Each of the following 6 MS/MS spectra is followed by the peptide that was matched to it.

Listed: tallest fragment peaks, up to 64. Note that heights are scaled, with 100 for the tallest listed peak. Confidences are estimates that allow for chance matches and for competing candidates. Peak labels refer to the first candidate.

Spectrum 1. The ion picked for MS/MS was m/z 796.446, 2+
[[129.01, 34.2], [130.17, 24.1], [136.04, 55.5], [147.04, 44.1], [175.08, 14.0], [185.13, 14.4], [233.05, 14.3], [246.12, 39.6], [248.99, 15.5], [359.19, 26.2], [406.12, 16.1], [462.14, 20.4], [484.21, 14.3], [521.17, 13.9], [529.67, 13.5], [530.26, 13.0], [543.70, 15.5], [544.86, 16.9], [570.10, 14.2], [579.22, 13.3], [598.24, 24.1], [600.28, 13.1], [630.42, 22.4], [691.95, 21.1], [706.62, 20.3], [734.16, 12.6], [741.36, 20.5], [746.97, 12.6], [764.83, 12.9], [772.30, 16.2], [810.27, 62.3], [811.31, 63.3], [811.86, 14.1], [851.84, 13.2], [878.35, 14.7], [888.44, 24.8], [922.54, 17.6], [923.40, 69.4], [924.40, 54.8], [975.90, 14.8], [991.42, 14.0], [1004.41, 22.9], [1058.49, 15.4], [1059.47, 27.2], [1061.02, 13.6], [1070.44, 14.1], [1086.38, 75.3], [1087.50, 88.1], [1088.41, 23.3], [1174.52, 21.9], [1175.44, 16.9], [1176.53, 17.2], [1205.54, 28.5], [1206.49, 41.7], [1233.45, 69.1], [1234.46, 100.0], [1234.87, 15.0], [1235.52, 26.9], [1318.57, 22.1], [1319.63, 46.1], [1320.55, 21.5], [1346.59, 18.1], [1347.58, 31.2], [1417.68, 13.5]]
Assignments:
147.04	y1 +K
246.12	y2 +V
359.19	y3 +I
746.97	y12^2
484.21	b4
598.24	b5 +N
810.27	b7 +PD
923.40	b8 +L
462.14	b8^2
1086.38	b9 +Y
543.70	b9^2
1233.45	b10 +F
1346.59	b11 +I
129.01	y1-H2O
185.13	a2
1058.49	a9
1205.54	a10
1417.68	a12
136.04	imm(Y)
Potential peptides: {"VLDRNPDLYFIVK": "very high"}
PTMs: none; Matched intensity: 37%; Bond coverage: 9 of 12; Source protein: Uncharacterized protein (Tery_4957, Q10V53); Precursor neutral mass: 1590.877 Da; Residues whose order the peaks leave open: L2-R4, P6-D7

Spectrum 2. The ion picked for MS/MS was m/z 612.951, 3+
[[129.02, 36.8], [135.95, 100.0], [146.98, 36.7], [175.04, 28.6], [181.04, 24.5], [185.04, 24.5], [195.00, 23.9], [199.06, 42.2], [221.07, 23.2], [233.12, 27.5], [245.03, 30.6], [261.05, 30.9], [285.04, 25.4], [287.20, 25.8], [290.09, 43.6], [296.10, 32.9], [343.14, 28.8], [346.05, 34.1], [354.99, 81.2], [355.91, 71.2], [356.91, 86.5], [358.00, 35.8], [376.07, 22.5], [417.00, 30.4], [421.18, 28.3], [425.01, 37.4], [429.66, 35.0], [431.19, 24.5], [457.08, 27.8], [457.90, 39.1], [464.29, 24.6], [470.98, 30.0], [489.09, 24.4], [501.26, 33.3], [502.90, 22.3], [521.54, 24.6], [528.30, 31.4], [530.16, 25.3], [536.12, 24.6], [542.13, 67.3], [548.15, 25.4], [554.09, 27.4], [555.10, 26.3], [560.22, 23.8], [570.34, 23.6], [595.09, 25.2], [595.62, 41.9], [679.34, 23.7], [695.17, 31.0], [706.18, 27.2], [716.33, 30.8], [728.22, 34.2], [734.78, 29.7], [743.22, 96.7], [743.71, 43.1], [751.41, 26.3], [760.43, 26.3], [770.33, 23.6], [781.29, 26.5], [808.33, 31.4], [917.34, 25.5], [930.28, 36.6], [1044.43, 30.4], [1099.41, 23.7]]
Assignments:
175.04	y1 +R
290.09	y2 +D
542.13	y4 +HD
728.22	y6 +AD
930.28	y8 +TT
595.62	y10^2 +FI
695.17	y12^2 +PT
743.22	y13^2 +P
421.18	a4
431.19	b4-H2O or y11^3
135.95	imm(Y)
Potential peptides: {"TSYPPTFITTADHDDR": "very high"}
PTMs: none; Matched intensity: 24%; Bond coverage: 8 of 15; Source protein: prolyl oligopeptidase (Tery_3157, Q10ZN9); Precursor neutral mass: 1835.831 Da; Residues whose order the peaks leave open: T1-Y3, P5-T6, F7-I8, A11-D12, H13-D14

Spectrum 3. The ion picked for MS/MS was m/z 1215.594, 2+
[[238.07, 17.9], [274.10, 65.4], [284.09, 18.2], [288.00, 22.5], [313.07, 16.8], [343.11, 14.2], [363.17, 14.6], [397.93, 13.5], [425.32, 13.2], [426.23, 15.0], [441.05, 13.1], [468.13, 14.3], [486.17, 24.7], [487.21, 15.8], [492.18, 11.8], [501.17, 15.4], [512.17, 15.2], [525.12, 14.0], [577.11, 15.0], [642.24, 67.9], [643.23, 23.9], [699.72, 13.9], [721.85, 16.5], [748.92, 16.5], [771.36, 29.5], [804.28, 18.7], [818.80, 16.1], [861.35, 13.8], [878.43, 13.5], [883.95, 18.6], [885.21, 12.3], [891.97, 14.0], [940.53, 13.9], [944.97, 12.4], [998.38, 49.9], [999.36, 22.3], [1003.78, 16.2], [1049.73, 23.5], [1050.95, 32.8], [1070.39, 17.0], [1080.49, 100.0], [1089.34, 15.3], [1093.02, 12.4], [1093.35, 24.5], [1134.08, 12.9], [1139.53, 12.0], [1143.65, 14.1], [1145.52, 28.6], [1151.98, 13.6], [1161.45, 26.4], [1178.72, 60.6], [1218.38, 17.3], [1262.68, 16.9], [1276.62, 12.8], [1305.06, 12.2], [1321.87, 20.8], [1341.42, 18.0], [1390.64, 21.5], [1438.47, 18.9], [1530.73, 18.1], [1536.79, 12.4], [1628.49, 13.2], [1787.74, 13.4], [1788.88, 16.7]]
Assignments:
274.10	y2 +VR
486.17	y4 +PD
642.24	y6 +GV
771.36	y7 +E
998.38	y9 +NI
1161.45	y10 +Y
1262.68	y11 +T
1390.64	y12 +Q
1788.88	b16
468.13	y4-H2O
643.23	y6 iso1
999.36	y9 iso1
Potential peptides: {"VDVDQSPDLAQTYNIEGVPDVR": "high"}
PTMs: none; Matched intensity: 28%; Bond coverage: 8 of 21; Source protein: Thioredoxin domain (Tery_2864, Q110N7); Precursor neutral mass: 2429.173 Da; Residues whose order the peaks leave open: V1-A10, N14-I15, G17-V18, P19-D20, V21-R22

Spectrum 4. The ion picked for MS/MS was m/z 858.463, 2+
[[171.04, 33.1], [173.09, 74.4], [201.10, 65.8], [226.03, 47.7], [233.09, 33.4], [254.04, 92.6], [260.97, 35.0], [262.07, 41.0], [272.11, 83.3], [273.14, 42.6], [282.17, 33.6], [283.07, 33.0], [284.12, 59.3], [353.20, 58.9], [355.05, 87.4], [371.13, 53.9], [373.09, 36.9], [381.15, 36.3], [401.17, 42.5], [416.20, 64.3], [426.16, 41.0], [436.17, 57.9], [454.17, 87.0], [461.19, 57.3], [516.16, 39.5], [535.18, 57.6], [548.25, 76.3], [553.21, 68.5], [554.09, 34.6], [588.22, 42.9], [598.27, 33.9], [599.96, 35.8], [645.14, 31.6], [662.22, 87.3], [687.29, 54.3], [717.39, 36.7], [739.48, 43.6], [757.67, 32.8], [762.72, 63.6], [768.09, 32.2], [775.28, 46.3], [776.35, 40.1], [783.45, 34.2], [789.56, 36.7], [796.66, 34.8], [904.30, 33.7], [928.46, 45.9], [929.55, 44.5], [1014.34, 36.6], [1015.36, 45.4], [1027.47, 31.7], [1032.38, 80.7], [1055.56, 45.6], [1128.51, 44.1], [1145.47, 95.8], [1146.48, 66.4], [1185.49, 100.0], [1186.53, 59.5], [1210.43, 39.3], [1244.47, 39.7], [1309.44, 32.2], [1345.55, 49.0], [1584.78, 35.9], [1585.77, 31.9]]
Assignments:
461.19	y4
548.25	y5 +S
662.22	y6 +N
775.28	y7 +I
904.30	y8 +E
1032.38	y9 +Q
1145.47	y10 +I
1244.47	y11 +V
1345.55	y12 +T
171.04	b2 +VA
272.11	b3 +T
371.13	b4 +V
254.04	b3-H2O
454.17	b5-H2O
553.21	b6-H2O
1146.48	y10 iso1
Potential peptides: {"VATVTVIQEINSANEK": "very high"}
PTMs: none; Matched intensity: 33%; Bond coverage: 11 of 15; Source protein: SMP-30/Gluconolaconase/LRE-like region (Tery_1771, Q114P3); Precursor neutral mass: 1714.911 Da; Residues whose order the peaks leave open: V1-A2, A13-K16

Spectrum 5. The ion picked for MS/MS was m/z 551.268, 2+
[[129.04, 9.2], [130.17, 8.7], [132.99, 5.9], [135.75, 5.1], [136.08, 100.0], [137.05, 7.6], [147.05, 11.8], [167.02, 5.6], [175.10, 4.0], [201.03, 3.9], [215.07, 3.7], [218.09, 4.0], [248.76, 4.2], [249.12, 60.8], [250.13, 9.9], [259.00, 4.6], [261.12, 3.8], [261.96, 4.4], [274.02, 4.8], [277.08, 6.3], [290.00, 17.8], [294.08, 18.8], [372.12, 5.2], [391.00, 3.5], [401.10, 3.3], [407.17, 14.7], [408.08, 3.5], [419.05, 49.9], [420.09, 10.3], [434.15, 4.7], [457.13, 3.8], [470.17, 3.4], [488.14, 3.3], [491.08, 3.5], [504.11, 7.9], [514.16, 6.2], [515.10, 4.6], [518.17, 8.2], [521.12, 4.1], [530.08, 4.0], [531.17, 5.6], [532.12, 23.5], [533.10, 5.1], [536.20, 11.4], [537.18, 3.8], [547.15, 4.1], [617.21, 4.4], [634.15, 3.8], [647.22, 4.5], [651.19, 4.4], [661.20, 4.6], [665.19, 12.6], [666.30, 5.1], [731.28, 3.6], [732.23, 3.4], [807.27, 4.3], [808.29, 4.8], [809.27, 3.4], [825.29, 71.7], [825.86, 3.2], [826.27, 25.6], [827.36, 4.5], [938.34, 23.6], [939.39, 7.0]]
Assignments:
147.05	y1 +K
294.08	y2 +F
407.17	y3 +L
536.20	y4 +E
665.19	y5 +E
825.29	y6 +C(cam)
938.34	y7 +L
129.04	y1-H2O
518.17	y4-H2O
647.22	y5-H2O
807.27	y6-H2O
259.00	b2-H2O
419.05	b3-H2O
249.12	a2
408.08	y3 iso1
420.09	b3-H2O iso1
537.18	y4 iso1
666.30	y5 iso1
939.39	y7 iso1
Potential peptides: {"YLC(cam)EELFK": "very high"}
PTMs: carbamidomethylation on C3; Matched intensity: 48%; Bond coverage: 7 of 7; Source protein: Asparagine--tRNA ligase (asnS, Q112U9); Precursor neutral mass: 1100.521 Da; Residues whose order the peaks leave open: none

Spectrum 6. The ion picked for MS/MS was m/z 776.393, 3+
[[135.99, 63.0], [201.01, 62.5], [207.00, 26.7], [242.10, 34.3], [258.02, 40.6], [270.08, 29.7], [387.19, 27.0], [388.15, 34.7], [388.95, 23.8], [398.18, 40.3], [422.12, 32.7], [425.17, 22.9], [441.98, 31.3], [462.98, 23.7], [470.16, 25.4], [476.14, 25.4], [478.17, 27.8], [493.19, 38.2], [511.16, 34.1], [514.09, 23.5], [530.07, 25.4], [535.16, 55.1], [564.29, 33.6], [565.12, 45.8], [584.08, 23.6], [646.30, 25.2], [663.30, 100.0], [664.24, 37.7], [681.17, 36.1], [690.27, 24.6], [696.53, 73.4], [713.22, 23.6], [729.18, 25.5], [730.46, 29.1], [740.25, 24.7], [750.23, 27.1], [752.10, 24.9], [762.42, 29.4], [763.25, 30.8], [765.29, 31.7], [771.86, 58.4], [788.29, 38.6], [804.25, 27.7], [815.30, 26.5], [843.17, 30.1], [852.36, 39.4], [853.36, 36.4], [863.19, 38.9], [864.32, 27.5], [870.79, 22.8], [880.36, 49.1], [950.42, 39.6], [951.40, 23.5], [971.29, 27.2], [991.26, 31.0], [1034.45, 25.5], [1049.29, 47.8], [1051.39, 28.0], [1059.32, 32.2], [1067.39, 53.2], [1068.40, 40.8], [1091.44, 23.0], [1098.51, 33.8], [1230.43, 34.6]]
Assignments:
422.12	y3 +FQK
493.19	y4 +A
564.29	y5 +A
663.30	y6 +V
762.42	y7 +V
950.42	y9 +ST
398.18	b4
535.16	b5 +H
852.36	b8 +STE
470.16	b9^2 +S
1067.39	b10 +Q
1230.43	b11 +Y
1091.44	b20^2
646.30	y6-NH3
476.14	y4-NH3 or y9^2
135.99	imm(Y)
664.24	y6 iso1
951.40	y9 iso1
1068.40	b10 iso1
Potential peptides: {"NLAVHSTESQYFSTVVAAFQK": "very high"}
PTMs: none; Matched intensity: 34%; Bond coverage: 13 of 20; Source protein: ORC1/DEAH AAA+ ATPase domain-containing protein (Tery_1782, Q114N3); Precursor neutral mass: 2326.157 Da; Residues whose order the peaks leave open: N1-V4, S6-E8, S13-T14, F19-Q20

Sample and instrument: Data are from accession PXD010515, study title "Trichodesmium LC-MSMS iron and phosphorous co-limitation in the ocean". The sample was sourced from Trichodesmium erythraeum IMS101. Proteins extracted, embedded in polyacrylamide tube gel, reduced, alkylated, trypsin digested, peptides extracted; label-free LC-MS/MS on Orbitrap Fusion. For digestion, trypsin was used. Which instrument? Orbitrap Fusion. Fragment m/z values are accurate only to about 0.5.